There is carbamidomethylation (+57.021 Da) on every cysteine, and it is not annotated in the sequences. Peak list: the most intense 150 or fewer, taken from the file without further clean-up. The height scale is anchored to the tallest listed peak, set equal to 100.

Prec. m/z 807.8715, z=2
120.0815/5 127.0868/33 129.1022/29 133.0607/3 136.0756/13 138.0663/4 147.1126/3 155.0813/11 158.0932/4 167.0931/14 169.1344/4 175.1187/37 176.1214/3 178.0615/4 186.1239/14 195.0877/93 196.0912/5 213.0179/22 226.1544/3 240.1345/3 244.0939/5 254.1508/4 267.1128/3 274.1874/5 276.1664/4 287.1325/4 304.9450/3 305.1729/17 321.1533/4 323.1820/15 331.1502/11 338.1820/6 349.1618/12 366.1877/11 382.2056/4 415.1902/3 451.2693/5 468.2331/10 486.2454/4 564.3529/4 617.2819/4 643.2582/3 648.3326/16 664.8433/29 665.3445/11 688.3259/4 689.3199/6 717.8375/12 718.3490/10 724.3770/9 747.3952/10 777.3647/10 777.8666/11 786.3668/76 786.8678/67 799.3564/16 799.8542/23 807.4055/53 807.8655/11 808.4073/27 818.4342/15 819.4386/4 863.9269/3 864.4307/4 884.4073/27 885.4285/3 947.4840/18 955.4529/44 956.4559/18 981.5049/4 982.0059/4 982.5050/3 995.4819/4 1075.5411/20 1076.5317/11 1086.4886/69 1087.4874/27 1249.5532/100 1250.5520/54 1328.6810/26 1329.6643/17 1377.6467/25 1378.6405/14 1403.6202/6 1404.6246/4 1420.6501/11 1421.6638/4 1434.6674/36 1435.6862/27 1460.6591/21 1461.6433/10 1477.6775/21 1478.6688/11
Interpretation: HGK[Carbamyl]YMACCLLYR 90%
Mods: carbamylation on K3 | Precursor error: +1.2 ppm | Explained intensity: 46% | Cleavages seen: 11 of 11 | Order not fixed by the main ion series: none
Ions assigned:
  1249.5532 y9
  195.0877 b2
  1086.4886 y8
  1250.5520 y9 isotope
  955.4529 y7
  175.1187 y1
  1087.4874 y8 isotope
  884.4073 y6
  799.8542 parent-NH3²⁺ isotope
  1460.6591 y11-NH3
  1477.6775 y11
  956.4559 y7 isotope
  799.3564 parent-NH3²⁺
  167.0931 a2
  136.0756 Imm-Y
  349.1618 b3-NH3
  366.1877 b3
  807.8655 parent²⁺
  1420.6501 y10
  1478.6688 y11 isotope
  724.3770 y5
  338.1820 y2
  1403.6202 y10-NH3
  451.2693 y3
  196.0912 b2 isotope
  1421.6638 y10 isotope
  564.3529 y4
  321.1533 y2-NH3
  158.0932 y1-NH3
  1404.6246 y10-NH3 isotope
  643.2582 b5-NH3
  176.1214 y1 isotope

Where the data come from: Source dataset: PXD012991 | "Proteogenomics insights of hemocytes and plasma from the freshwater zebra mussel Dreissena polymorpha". Species of origin: Dreissena polymorpha. Digestion of the proteins employed trypsin. Spectra from Q Exactive.